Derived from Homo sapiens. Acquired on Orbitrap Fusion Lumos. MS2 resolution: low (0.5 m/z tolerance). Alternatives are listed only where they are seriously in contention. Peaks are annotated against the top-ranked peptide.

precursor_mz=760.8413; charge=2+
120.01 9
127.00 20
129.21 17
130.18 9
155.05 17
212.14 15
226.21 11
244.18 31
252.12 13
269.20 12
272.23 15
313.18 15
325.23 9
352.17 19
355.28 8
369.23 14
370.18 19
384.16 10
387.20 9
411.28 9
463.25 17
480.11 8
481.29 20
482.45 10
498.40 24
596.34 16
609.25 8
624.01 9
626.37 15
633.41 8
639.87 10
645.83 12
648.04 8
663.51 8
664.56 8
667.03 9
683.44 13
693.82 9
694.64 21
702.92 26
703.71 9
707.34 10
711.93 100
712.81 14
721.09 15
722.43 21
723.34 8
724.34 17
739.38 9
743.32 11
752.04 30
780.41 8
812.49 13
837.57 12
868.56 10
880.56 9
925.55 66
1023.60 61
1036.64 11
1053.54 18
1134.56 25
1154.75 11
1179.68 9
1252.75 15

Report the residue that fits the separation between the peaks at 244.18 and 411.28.
Observed difference: 167.10. Matching residue: serine (S) with phosphorylation. Residue mass: 167.00.

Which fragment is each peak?
244.18 y2 | 411.28 y3 | 596.34 y5 | 724.34 y6 | 837.57 y7 | 1023.60 y9 | 1252.75 y11 | 155.05 b2 | 269.20 b3 | 370.18 b4 | 129.21 y1-18 | 226.21 y2-18 | 313.18 y3-98 | 626.37 y6-98 | 707.34 y6-17 | 739.38 y7-98 | 868.56 y8-98 | 1053.54 y10-98 | 1134.56 y10-17 | 1154.75 y11-98 | 252.12 b3-17 | 352.17 b4-18 | 480.11 b5-18 | 481.29 b5-17 | 780.41 b8-17 | 1179.68 b12-98 | 498.40 b5 or y5-98 | 925.55 b9 or y9-98 | 711.93 precursor-98^2 | 752.04 precursor-18^2

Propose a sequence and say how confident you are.
GPNTQGELQNAS(ph)PK
Estimated confidence: almost certain
Lower-ranked matches: n/a

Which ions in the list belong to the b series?
b2, b3 and b4.

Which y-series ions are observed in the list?
y2, y3, y5, y6, y7, y9 and y11.

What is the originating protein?
Protein phosphatase 1 regulatory subunit 1C (PPP1R1C, Q8WVI7), residues 54 to 67.

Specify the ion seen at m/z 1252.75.
Peak m/z 1252.75 -> y11: the last 11 residues (TQGELQNASPK), charge 1+.